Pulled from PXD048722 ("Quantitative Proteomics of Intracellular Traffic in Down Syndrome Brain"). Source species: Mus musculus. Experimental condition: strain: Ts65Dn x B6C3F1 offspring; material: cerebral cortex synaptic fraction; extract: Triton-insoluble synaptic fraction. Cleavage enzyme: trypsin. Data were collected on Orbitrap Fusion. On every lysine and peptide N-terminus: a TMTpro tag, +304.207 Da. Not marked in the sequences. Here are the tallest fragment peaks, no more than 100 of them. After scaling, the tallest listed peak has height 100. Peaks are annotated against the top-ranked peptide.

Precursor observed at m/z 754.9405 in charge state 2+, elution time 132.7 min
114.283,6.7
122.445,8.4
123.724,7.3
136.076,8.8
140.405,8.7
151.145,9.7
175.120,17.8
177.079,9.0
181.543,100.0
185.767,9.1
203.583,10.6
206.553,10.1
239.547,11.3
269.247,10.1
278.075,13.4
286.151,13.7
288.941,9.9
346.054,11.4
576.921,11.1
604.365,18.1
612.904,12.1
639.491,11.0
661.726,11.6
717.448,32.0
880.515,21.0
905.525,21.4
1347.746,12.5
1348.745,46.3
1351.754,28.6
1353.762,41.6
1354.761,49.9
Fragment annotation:
b4: 717.448
y8: 905.525
b5: 880.515
b3: 604.365
y1: 175.120
y2-NH3: 286.151
immonium Y: 136.076
Suggested sequence: GIEIYAVGVQR
Match probability: 90%
Modifications: only the fixed ones; Intensity explained: 22%; Bond coverage: 4 of 10; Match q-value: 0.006; Protein match: Matrilin-4 (Matn4, O89029); Location: 167-177; Protein's organism: Mus musculus; Neutral mass: 1507.866 Da; Residues the ladder does not order: G1-E3, A6-Q10